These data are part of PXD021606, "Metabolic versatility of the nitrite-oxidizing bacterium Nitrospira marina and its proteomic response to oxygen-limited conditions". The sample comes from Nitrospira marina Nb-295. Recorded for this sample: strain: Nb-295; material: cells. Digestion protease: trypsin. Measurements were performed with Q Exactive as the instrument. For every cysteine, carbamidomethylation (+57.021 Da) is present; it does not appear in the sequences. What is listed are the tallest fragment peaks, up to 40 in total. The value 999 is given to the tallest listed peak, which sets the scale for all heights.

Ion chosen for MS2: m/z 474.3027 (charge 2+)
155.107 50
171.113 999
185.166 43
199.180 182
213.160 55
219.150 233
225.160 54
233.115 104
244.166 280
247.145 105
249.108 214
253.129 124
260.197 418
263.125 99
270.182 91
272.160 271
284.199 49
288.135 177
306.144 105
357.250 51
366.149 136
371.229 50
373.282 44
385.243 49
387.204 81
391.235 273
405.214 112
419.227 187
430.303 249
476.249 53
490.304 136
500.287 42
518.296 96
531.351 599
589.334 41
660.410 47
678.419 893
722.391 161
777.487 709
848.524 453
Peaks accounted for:
m/z 260.197: y2
m/z 373.282: y3
m/z 430.303: y4
m/z 531.351: y5
m/z 678.419: y6
m/z 777.487: y7
m/z 848.524: y8
m/z 171.113: b2
m/z 270.182: b3
m/z 518.296: b5
m/z 660.410: y6-H2O
m/z 500.287: b5-H2O
m/z 490.304: a5
m/z 219.150: internal VF-CO
m/z 247.145: internal VF
m/z 272.160: internal TGL
m/z 284.199: internal GLL
m/z 288.135: internal FTG-H2O
m/z 306.144: internal FTG
m/z 385.243: internal TGLL
m/z 405.214: internal VFTG
m/z 419.227: internal AVFT
First choice: VAVFTGLLK [tentative, 50%]; or VAVFTGILK [tentative, 50%]
Neutral mass: 946.591 Da